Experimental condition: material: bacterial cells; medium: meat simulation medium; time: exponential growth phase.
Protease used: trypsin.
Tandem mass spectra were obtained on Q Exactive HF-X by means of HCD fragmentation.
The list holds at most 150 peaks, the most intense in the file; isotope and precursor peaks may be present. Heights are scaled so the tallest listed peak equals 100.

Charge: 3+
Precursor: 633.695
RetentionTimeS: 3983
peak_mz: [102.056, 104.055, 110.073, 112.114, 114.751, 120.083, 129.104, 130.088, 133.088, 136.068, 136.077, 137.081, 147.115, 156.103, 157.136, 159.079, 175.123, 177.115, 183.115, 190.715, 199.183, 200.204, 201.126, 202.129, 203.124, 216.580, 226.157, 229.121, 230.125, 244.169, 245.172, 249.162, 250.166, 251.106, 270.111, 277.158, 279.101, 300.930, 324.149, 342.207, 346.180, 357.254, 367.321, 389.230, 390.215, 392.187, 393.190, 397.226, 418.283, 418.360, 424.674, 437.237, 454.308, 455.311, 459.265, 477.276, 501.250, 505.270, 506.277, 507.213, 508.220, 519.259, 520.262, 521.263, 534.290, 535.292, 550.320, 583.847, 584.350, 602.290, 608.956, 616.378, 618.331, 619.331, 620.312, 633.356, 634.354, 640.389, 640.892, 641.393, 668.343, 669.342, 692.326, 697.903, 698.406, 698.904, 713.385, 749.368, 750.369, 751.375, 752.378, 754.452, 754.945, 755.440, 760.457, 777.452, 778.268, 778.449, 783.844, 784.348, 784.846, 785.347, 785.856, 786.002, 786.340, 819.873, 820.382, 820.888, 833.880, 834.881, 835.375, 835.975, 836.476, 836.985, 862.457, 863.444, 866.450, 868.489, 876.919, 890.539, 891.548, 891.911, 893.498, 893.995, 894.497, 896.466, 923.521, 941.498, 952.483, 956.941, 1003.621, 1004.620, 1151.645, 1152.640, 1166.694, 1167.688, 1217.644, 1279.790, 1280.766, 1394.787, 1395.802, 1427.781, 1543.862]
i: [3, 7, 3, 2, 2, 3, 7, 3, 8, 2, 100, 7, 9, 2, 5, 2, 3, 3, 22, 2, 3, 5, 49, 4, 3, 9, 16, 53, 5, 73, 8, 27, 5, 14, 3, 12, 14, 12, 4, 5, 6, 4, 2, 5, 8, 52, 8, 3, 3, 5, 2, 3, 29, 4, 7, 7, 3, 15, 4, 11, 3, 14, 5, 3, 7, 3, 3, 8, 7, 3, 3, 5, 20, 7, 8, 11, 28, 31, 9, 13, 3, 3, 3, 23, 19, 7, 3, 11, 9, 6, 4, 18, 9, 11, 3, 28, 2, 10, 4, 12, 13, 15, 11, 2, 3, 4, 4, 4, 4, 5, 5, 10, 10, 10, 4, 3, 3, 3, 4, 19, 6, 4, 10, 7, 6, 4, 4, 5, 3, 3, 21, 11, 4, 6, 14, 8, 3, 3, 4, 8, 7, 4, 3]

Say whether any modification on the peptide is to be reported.
No modification to report.

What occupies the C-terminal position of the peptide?
K = lysine.

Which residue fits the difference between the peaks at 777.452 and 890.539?
The spacing comes out at 113.087. That corresponds to leucine or isoleucine (L/I), residue mass 113.084.

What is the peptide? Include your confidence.
LDYLDLYLIHWPLPK, 99%

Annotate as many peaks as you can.
136.077 immonium Y, 244.169 y2, 229.121 b2, 392.187 b3, 201.126 a2, 640.389 y5, 454.308 y4, 777.452 y6, 249.162 internal YL-CO, 697.903 y11(2+), 1003.621 y8, 890.539 y7, 698.406 y11(2+) isotope, 754.452 y12(2+), 226.157 y2-H2O, 505.270 b4, 251.106 internal DY-CO, 279.101 internal DY, 1166.694 y9, 641.393 y5 isotope, 277.158 internal YL, 1004.620 y8 isotope, 507.213 internal DYLD, 778.449 y6 isotope, 893.498 y14(2+), 835.975 y13(2+), 836.985 y13(2+) 2nd isotope, 836.476 y13(2+) isotope, 147.115 y1, 393.190 b3 isotope, 1394.787 y11, 583.847 y9(2+), 245.172 y2 isotope, 1167.688 y9 isotope, 584.350 y9(2+) isotope, 129.104 y1-H2O, 893.995 y14(2+) isotope, 477.276 a4, 698.904 y11(2+) 2nd isotope, 137.081 immonium Y isotope, 534.290 internal IHWP, 1395.802 y11 isotope, 894.497 y14(2+) 2nd isotope, 891.548 y7 isotope, 250.166 internal YL-CO isotope, 389.230 y6(2+), 342.207 internal LDL, 230.125 b2 isotope, 202.129 a2 isotope, 455.311 y4 isotope, 357.254 y3, 324.149 internal HW, 506.277 b4 isotope, 110.073 immonium H, 130.088 y1-NH3, 550.320 internal LIHW, 437.237 internal IHW, 508.220 internal DYLD isotope, 535.292 internal IHWP isotope, 397.226 internal WPL, 602.290 b5-H2O

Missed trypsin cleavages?
None were missed.

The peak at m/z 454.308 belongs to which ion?
The ion y4 gives the peak at m/z 454.308; it corresponds to the last 4 residues (PLPK), charge 1+.

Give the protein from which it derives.
Aldo/keto reductase (KII88_06155, A0AB35FZS0, Leuconostoc gelidum), residues 102 to 116; number of other genes with the same peptide: 1.